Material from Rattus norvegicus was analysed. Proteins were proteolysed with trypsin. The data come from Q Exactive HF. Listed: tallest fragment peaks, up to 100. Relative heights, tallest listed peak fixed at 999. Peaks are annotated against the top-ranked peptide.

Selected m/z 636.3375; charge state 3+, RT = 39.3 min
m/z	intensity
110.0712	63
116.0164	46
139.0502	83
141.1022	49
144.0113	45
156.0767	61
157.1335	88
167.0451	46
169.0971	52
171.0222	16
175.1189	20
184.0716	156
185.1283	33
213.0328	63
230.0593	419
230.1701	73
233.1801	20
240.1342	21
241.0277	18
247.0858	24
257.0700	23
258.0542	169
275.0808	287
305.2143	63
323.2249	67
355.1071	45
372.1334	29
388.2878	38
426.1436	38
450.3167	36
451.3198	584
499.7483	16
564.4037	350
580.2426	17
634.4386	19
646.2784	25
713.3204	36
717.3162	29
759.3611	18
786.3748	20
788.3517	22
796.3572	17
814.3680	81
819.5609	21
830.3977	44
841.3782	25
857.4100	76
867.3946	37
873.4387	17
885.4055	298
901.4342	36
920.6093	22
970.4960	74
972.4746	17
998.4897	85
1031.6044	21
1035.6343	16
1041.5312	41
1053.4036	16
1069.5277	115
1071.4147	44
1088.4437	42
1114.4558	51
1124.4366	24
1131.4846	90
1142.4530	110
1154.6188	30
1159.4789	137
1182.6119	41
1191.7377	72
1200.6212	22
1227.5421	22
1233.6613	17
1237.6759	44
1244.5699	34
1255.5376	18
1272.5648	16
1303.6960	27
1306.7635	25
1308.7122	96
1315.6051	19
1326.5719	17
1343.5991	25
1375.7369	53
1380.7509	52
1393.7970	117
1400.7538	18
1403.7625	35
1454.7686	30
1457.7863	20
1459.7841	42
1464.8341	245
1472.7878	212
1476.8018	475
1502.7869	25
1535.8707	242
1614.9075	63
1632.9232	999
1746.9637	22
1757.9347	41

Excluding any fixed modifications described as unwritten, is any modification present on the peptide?
Yes, as follows: carbamidomethylation on C1 and a TMTpro tag on K15.

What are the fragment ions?
451.3198 is y1, 564.4037 is y2, 819.5609 is y5, 920.6093 is y6, 1035.6343 is y7, 1191.7377 is y8, 1306.7635 is y9, 1393.7970 is y10, 1464.8341 is y11, 1535.8707 is y12, 1632.9232 is y13, 1746.9637 is y14, 275.0808 is b2, 372.1334 is b3, 1088.4437 is b10, 1159.4789 is b11, 580.2426 is b11^2, 1272.5648 is b12, 1343.5991 is b13, 1614.9075 is y13-H2O, 257.0700 is b2-H2O, 258.0542 is b2-NH3, 355.1071 is b3-NH3, 426.1436 is b4-NH3, 1071.4147 is b10-NH3, 1142.4530 is b11-NH3, 1255.5376 is b12-NH3, 1326.5719 is b13-NH3, 247.0858 is a2, 1131.4846 is a11, 1244.5699 is a12, 1315.6051 is a13, 141.1022 is internal PA-CO, 157.1335 is internal AI-CO, 169.0971 is internal PA, 185.1283 is internal AI, 240.1342 is internal PAA, 305.2143 is tag ion

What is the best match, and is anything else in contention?
C(cam)NPAASDRDTAIALK(tmtpro), firm

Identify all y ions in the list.
y1, y2, y5, y6, y7, y8, y9, y10, y11, y12, y13 and y14.

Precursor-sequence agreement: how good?
The calculated m/z equals 636.3374; accordingly, the error equals +0.2 ppm.

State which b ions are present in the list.
b2, b3, b10, b11, b12 and b13.